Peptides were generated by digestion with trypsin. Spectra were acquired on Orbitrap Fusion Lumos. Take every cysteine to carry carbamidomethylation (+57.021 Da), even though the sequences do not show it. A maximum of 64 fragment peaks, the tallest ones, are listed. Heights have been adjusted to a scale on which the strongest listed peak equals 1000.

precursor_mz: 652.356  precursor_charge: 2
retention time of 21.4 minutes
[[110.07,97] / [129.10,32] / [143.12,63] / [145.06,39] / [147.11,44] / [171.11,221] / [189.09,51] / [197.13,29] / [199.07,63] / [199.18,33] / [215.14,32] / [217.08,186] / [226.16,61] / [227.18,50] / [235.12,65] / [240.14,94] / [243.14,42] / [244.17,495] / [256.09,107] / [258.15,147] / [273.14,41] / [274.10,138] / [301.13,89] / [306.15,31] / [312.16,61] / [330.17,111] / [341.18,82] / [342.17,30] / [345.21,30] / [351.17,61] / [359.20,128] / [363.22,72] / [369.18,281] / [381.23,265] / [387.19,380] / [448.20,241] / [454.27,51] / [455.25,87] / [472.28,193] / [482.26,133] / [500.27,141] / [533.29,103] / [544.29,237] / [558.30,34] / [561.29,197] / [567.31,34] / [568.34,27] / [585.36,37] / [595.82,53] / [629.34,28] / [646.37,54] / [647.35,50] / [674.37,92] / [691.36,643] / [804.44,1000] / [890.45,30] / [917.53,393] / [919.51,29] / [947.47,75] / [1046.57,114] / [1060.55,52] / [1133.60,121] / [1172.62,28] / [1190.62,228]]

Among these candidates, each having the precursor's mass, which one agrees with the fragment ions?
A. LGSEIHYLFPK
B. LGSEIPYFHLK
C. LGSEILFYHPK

Choice C, LGSEILFYHPK.

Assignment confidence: 0.99
Annotated peaks: {"H immonium": 110.07, "y1-H2O": 129.10, "a2": 143.12, "GS internal": 145.06, "y1": 147.11, "b2": 171.11, "SE-CO internal": 189.09, "SE-H2O internal": 199.07, "IL-CO internal": 199.18, "EI-CO internal": 215.14, "SE internal": 217.08, "y2-H2O": 226.16, "IL internal": 227.18, "HP internal": 235.12, "b3-H2O": 240.14, "EI internal": 243.14, "y2": 244.17, "GSE-H2O internal": 256.09, "b3": 258.15, "YH-CO internal": 273.14, "GSE internal": 274.10, "YH internal": 301.13, "SEI-H2O internal": 312.16, "SEI internal": 330.17, "a4": 359.20, "y3-H2O": 363.22, "b4-H2O": 369.18, "y3": 381.23, "b4": 387.19, "FYH internal": 448.20, "a5": 472.28, "b5-H2O": 482.26, "b5": 500.27, "y4": 544.29, "y9-H2O^2": 558.30, "LFYH internal": 561.29, "y9^2": 567.31, "y10^2": 595.82, "y5": 691.36, "y6": 804.44, "y7": 917.53, "y8": 1046.57, "b9": 1060.55, "y9": 1133.60, "y10-H2O": 1172.62, "y10": 1190.62}